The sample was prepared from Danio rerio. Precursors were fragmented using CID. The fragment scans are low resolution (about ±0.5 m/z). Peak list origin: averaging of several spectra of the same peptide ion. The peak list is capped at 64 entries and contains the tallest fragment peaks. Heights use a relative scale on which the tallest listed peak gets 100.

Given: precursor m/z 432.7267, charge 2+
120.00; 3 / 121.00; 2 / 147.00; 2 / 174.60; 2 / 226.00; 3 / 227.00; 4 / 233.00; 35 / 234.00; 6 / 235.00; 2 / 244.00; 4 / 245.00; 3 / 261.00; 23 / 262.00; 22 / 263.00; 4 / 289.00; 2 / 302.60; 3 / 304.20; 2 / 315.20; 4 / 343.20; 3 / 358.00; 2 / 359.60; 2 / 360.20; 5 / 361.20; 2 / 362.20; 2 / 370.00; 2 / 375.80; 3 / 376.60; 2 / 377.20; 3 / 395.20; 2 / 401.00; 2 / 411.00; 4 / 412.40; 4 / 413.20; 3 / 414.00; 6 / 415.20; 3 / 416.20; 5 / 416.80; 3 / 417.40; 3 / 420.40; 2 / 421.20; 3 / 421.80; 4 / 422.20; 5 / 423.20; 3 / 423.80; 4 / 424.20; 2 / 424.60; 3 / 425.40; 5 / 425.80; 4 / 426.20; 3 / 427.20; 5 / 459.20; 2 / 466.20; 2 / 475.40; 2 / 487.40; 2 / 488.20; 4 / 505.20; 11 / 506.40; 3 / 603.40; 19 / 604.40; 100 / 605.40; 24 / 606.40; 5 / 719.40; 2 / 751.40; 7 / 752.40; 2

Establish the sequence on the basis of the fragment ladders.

A precursor at m/z 432.7267 with charge 2+ means a neutral mass of 863.439 Da.

y ions in order from the C-terminus, measured from water plus a proton (19.018):
y1 147.00: +127.98 = K/Q
y3 377.20: +230.20 = maybe D + D, or E + T, or M + V; order not shown
y4 505.20: +128.00 = K/Q
y5 604.40: +99.20 = V
y6 751.40: +147.00 = F
Delta (MH+ - last y): 113.05 = L/I

The b ions, taken from the N-terminus, build up from a proton (1.007):
b2 261.00: +259.99 = maybe E + M, or F + L/I, or L/I + M(+15.99), or P + Y; order not shown
b 603.40: +342.40 = maybe R + W; order not shown
What remains between the final b ion and the whole peptide (MH+, less water)? 243.04 = maybe D + K/Q, or E + N, or G + W, or R + S; order not shown

The complement of y 377.20 lies 115.15 from b 603.40: D
The complement of y 147.00 lies 115.05 from b 603.40: D

So the match is LFVQDDK, and its mass works out to 863.439 Da. Caveat: nothing in these steps tells L from I or K from Q.

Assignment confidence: very high, 99%
Fragment annotation: 120.00 -> imm F; 147.00 -> y_1; 233.00 -> a_2; 261.00 -> b_2; 377.20 -> y_3; 505.20 -> y_4; 506.40 -> y_4 isotope; 603.40 -> b_5; 604.40 -> y_5; 605.40 -> y_5 isotope; 751.40 -> y_6; 752.40 -> y_6 isotope